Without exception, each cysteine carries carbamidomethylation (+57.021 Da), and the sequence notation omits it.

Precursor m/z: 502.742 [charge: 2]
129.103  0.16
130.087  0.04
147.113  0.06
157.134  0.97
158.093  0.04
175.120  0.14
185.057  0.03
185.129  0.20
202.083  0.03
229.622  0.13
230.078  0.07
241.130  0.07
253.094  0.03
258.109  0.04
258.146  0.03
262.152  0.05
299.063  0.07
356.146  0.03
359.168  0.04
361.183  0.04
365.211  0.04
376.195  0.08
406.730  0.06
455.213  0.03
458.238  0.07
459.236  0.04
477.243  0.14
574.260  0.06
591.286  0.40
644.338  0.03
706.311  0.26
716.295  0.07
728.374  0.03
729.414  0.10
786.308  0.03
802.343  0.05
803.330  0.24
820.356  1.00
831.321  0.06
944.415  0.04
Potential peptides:
1. AINDNTNSR 99%
PTMs: none; Monoisotopic mass: 1003.4683 Da; Matched intensity: 75%
Marked peaks: 157.13 -> a2; 158.09 -> y1-NH3; 175.12 -> y1; 185.13 -> b2; 202.08 -> int(NS); 230.08 -> int(ND); 262.15 -> y2; 359.17 -> y3-NH3; 376.20 -> y3; 459.24 -> y4-H2O; 477.24 -> y4; 574.26 -> y5-NH3; 591.29 -> y5; 706.31 -> y6; 802.34 -> y7-H2O; 803.33 -> y7-NH3; 820.36 -> y7

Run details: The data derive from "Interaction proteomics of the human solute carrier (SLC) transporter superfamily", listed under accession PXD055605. Material from Homo sapiens was analysed. Conditions of this sample: strain: HEK 293 Jump In T-REx; material: cells; genotype: overexpression of strep-HA-tagged SLC15A3; treatment: doxycycline induction; dose: 1 µg/mL doxycycline; time: 24 h induction; medium: high-glucose DMEM with 10% FBS; extract: StrepTactin affinity purification. The enzyme used for digestion was trypsin. Mass spectrometer: Q Exactive. Fragmentation method: HCD.